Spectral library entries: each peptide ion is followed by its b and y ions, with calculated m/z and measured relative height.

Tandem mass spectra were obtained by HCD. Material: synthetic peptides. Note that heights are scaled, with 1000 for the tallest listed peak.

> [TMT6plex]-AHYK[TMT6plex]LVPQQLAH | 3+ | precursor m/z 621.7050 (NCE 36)
[1170.740,90] (b6)
[1071.672,40] (b5)
[958.587,20] (b4)
[854.519,50] (b11²⁺)
[819.001,70] (b10²⁺)
[762.459,240] (b9²⁺)
[698.429,250] (b8²⁺)
[693.368,60] (y6)
[634.400,30] (b7²⁺)
[601.330,30] (b3)
[585.874,1000] (b6²⁺)
[536.339,440] (b5²⁺)
[479.797,170] (b4²⁺)
[468.257,30] (y4)
[438.266,60] (b2)
[340.198,40] (y3)
[301.207,60] (b1)
[227.114,260] (y2)
[156.077,890] (y1)

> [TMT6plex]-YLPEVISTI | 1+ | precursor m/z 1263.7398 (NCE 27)
[1132.645,210] (b8)
[1031.597,300] (b7)
[944.565,830] (b6)
[871.513,120] (y8)
[831.481,700] (b5)
[758.429,260] (y7)
[732.413,350] (b4)
[603.370,30] (b3)
[506.318,1000] (b2)
[433.266,20] (y4)
[393.234,290] (b1)

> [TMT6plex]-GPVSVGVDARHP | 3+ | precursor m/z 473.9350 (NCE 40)
[940.530,50] (b8)
[937.485,30] (y9)
[850.453,30] (y8)
[751.385,340] (y7)
[726.435,250] (b6)
[694.363,50] (y6)
[669.413,100] (b5)
[595.295,330] (y5)
[584.338,100] (b10²⁺)
[570.345,1000] (b4)
[483.313,580] (b3)
[480.268,380] (y4)
[409.231,30] (y3)
[384.244,80] (b2)
[376.196,20] (y7²⁺)
[347.685,20] (y6²⁺)
[287.192,470] (b1)
[253.130,50] (y2)
[240.638,50] (y4²⁺)
[116.071,300] (y1)

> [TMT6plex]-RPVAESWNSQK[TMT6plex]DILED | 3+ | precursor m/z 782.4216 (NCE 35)
[1176.631,138] (y8)
[1169.626,69] (b8)
[1055.583,103] (b7)
[1042.089,103] (b14²⁺)
[985.547,207] (b13²⁺)
[961.540,172] (y6)
[929.005,1000] (b12²⁺)
[871.491,207] (b11²⁺)
[869.504,241] (b6)
[692.862,172] (b10²⁺)
[628.833,241] (b9²⁺)
[585.317,621] (b8²⁺)
[528.295,241] (b7²⁺)
[483.324,69] (b2)
[435.256,379] (b6²⁺)
[391.740,345] (b5²⁺)
[386.271,310] (b1)
[376.171,69] (y3)
[327.218,103] (b4²⁺)
[263.087,69] (y2)
[134.045,138] (y1)

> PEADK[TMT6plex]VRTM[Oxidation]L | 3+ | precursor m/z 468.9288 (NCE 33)
[654.363,1000] (y9²⁺)
[637.342,30] (b9²⁺)
[635.354,20] (y5)
[589.842,920] (y8²⁺)
[563.825,20] (b8²⁺)
[554.323,130] (y7²⁺)
[536.286,20] (y4)
[513.301,30] (b7²⁺)
[496.810,160] (y6²⁺)
[435.250,20] (b6²⁺)
[413.167,20] (b4)
[385.716,40] (b5²⁺)
[298.140,40] (b3)
[227.103,220] (b2)
[132.102,50] (y1)

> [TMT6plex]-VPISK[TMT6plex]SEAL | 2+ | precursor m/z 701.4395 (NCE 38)
[1073.640,820] (y8)
[976.588,50] (y7)
[863.504,140] (y6)
[776.472,40] (y5)
[635.892,100] (b8²⁺)
[626.407,20] (b4)
[600.374,190] (b7²⁺)
[539.375,40] (b3)
[537.324,50] (y8²⁺)
[535.852,30] (b6²⁺)
[492.336,30] (b5²⁺)
[426.291,20] (b2)
[329.239,1000] (b1)